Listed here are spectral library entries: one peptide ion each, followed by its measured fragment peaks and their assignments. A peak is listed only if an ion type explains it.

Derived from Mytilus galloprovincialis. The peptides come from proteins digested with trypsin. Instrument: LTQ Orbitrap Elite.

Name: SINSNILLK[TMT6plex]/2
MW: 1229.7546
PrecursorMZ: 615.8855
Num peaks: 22
173.128 100 a2
174.087 8 NS-CO internal
183.112 4 b2-H2O
184.071 7 NS-H2O internal
199.181 5 IL-CO internal
200.139 10 IN-CO internal
201.123 30 b2
202.082 36 NS internal
227.176 3 IL internal
228.134 10 IN internal
230.170 41 tag ion
298.113 6 NSN-H2O internal
315.166 17 b3
316.124 9 NSN internal
376.276 62 y1
384.187 10 b4-H2O
402.199 3 b4
489.359 74 y2
602.443 75 y3
715.526 20 y4
829.568 9 y5
916.597 8 y6
Reliability: 0.99

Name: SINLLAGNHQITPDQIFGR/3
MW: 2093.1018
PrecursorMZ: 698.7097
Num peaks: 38
101.070 3 imm(Q)
110.071 35 imm(H)
120.081 5 imm(F)
158.092 3 y1-NH3
173.128 100 a2
175.119 7 y1
183.112 6 b2-H2O
200.139 30 IN-CO internal
201.123 24 b2
213.087 5 PD internal
215.113 3 y2-NH3
228.134 16 IN internal
232.141 4 y2
244.093 4 DQ internal
252.109 4 NH internal
266.125 5 HQ internal
309.130 6 GNH internal
315.166 24 b3
341.146 17 PDQ internal
341.218 4 INL internal
362.183 4 y3-NH3
379.209 9 y3
380.167 9 NHQ internal
442.193 3 TPDQ internal
454.229 4 PDQI internal
492.293 5 y4
493.251 4 NHQI internal
603.328 5 y5-NH3
620.351 28 y5
735.377 7 y6
832.432 38 y7
933.479 23 y8
1046.562 31 y9
1157.594 10 y10-NH3
1174.622 20 y10
1311.680 4 y11
1482.745 4 y13
1553.777 4 y14
Reliability: 0.99